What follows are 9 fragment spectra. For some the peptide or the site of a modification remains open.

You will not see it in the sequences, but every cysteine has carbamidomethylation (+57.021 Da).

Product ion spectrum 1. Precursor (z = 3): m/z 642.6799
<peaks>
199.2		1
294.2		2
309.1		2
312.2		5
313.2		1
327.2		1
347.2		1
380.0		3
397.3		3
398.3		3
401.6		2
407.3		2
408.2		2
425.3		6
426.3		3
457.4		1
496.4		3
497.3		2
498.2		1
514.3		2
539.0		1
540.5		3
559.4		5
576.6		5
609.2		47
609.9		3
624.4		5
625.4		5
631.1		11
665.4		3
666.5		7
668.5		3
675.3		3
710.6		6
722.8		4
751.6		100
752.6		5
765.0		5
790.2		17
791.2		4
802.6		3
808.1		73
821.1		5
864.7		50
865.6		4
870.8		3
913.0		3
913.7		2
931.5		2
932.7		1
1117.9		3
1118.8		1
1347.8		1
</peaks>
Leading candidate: not identified

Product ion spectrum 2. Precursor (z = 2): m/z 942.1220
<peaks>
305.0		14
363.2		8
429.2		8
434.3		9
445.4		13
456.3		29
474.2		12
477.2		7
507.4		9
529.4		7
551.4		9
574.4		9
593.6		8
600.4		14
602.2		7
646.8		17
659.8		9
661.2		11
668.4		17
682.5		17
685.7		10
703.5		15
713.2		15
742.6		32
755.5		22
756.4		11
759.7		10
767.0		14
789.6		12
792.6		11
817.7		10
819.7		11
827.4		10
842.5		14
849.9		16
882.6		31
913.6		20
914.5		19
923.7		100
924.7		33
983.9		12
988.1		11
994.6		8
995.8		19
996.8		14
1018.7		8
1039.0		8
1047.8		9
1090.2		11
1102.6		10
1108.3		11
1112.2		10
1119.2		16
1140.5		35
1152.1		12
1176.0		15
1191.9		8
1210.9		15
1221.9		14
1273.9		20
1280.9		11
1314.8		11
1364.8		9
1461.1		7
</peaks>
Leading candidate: unknown

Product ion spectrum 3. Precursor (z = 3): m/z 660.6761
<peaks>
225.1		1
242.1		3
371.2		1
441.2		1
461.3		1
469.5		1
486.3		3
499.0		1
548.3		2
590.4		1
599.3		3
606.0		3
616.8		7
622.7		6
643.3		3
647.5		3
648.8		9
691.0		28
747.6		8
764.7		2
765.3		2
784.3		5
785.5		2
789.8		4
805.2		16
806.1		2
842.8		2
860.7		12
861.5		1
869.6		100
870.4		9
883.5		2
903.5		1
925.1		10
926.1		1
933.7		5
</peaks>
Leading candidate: QELDLFTCLRPVRWF (prob. 80%)
Peak annotations: b4 = 486.3 | b5 = 599.3 | y12^2+ = 805.2 | y6 = 860.7 | y6 13C = 861.5

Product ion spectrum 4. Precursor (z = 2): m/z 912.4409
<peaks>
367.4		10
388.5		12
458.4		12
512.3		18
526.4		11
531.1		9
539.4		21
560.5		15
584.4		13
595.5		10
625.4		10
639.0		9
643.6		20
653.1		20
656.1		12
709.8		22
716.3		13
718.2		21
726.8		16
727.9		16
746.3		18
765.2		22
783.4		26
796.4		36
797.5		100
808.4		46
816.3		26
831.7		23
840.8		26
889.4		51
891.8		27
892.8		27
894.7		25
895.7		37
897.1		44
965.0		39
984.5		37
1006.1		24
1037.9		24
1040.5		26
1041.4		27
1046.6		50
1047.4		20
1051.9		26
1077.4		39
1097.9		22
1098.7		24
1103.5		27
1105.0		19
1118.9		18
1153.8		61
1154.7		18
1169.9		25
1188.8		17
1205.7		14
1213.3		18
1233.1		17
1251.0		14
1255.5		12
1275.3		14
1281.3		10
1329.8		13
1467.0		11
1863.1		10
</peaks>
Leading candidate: not identified

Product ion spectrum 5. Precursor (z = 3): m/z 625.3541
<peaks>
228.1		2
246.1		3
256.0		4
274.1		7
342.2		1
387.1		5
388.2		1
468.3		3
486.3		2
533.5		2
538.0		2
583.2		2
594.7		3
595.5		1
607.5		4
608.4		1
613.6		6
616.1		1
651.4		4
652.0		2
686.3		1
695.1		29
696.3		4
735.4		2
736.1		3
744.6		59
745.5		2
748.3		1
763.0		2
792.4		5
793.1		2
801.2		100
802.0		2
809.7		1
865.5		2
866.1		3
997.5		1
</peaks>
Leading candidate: unassigned

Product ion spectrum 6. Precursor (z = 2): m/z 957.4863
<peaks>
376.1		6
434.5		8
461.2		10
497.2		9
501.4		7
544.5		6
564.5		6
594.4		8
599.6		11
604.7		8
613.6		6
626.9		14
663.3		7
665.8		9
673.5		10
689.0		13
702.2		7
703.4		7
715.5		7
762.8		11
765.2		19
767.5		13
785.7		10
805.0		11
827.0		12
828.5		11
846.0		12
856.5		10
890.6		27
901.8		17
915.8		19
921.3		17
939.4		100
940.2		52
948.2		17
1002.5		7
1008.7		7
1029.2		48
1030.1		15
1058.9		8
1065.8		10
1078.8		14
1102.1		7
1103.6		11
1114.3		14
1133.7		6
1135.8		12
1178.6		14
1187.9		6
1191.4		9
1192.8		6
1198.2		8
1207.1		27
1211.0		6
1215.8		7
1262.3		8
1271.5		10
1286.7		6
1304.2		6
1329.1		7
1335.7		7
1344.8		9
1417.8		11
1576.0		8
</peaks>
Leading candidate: no peptide assigned

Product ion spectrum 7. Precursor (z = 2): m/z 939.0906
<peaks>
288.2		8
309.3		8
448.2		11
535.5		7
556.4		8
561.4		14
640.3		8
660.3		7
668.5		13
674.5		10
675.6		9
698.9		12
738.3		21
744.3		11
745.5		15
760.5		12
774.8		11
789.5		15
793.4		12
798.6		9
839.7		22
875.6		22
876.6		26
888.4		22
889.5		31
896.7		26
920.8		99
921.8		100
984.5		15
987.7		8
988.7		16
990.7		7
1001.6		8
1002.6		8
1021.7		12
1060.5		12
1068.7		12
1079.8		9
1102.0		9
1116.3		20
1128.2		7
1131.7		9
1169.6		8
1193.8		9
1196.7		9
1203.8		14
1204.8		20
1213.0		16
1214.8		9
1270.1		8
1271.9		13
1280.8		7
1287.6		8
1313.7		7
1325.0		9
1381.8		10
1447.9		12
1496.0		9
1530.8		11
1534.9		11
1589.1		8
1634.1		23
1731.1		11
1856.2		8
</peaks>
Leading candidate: KYTLKIQILLNVFKR (prob. 50%)
Peak annotations: b7 = 875.6 | y7 = 889.5 | b8 = 988.7 | y8 = 1002.6 | b9 = 1102.0 | b10-18 = 1196.7 | b10 = 1214.8 | y14-18 = 1731.1

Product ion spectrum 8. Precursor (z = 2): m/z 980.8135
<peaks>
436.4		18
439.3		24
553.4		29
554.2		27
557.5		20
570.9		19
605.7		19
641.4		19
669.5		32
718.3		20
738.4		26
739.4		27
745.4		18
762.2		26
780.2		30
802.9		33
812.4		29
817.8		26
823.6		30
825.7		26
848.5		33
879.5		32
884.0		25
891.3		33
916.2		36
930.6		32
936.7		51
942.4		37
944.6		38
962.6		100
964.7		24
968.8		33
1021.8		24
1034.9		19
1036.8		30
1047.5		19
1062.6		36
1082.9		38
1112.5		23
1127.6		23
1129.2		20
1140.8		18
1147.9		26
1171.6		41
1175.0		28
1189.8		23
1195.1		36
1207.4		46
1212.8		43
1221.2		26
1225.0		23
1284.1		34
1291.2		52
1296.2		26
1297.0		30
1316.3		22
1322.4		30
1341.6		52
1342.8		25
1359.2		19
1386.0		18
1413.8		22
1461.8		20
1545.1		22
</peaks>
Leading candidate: none found

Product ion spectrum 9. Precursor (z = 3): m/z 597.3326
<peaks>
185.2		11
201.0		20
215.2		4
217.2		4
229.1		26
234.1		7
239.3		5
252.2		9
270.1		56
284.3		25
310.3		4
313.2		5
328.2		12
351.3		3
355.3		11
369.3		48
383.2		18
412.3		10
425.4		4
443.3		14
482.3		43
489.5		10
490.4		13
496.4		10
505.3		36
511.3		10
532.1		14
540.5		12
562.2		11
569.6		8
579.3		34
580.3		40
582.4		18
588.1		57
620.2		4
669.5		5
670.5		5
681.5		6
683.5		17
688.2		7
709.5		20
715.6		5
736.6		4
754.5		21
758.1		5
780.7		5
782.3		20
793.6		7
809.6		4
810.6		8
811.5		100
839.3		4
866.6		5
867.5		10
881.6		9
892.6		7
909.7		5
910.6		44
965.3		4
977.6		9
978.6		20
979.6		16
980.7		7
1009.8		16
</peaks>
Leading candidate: no confident match

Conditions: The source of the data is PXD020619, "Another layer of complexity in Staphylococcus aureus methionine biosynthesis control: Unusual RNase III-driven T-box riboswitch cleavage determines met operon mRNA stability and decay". The origin of the sample is Staphylococcus aureus subsp. aureus str. Newman. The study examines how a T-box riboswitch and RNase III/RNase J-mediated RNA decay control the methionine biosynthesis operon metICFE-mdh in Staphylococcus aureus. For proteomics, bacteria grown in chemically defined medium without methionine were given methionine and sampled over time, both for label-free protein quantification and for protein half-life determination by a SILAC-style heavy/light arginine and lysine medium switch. Cleavage enzyme: trypsin. The fragment scans are low resolution (about ±0.5 m/z).